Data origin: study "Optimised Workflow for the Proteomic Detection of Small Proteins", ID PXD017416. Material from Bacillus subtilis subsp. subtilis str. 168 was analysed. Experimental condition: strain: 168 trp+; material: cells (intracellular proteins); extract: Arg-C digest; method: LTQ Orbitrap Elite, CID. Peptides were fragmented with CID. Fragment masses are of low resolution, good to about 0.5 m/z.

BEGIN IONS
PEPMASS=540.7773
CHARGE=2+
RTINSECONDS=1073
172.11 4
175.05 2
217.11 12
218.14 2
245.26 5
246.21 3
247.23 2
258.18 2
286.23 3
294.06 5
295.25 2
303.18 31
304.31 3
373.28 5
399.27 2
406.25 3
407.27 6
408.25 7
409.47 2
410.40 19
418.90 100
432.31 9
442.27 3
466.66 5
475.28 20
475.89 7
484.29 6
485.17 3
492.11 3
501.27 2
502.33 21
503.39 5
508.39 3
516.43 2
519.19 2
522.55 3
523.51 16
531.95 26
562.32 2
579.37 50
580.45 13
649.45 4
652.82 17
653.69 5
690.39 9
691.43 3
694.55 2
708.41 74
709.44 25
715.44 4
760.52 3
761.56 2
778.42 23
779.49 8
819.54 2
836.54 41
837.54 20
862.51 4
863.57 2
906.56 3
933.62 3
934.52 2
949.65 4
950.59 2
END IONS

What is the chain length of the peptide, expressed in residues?
8 amino acid residues.

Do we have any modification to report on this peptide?
No modifications to list.

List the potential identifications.
MLKEFEQR, 99%

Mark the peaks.
y1+ 175.05 | a2+ 217.11 | b2+ 245.26 | y2-NH3+ 286.23 | y2+ 303.18 | b3+ 373.28 | y6++ 418.90 | y3+ 432.31 | y7++ 475.28 | b4-H2O+ 484.29 | b4-H2O+ isotope 485.17 | b4+ 502.33 | b4+ isotope 503.39 | precursor-H2O++ 531.95 | y4+ 579.37 | y4+ isotope 580.45 | b5+ 649.45 | y5-H2O+ 690.39 | y5+ 708.41 | y5+ isotope 709.44 | b6-H2O+ 760.52 | b6+ 778.42 | b6+ isotope 779.49 | y6-NH3+ 819.54 | y6+ 836.54 | y6+ isotope 837.54 | b7+ 906.56 | y7+ 949.65 | y7+ isotope 950.59

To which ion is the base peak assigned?
Assignment for m/z 418.90: y6++, i.e. the last 6 residues (KEFEQR), charge 2+.